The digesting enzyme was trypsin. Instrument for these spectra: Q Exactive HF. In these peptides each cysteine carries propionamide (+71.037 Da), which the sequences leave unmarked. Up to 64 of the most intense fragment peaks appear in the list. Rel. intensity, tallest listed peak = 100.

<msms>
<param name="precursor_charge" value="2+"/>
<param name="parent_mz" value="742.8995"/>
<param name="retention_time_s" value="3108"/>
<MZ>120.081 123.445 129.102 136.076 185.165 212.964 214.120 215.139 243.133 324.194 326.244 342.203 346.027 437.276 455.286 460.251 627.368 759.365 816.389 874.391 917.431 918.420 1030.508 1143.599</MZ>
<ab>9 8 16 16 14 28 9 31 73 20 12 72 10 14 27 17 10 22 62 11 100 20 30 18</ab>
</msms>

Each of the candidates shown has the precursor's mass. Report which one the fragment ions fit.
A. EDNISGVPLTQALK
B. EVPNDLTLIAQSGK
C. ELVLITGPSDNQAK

C. Looking at matched b and y ions, we get 0 for A, 0 for B and 9 for C.

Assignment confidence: 0.99
What each peak is: 129.102 (y1-H2O) | 215.139 (a2) | 243.133 (b2) | 324.194 (b3-H2O) | 326.244 (internal-LVL) | 342.203 (b3) | 437.276 (b4-H2O) | 455.286 (b4) | 460.251 (y4) | 759.365 (y7) | 816.389 (y8) | 917.431 (y9) | 1030.508 (y10) | 1143.599 (y11)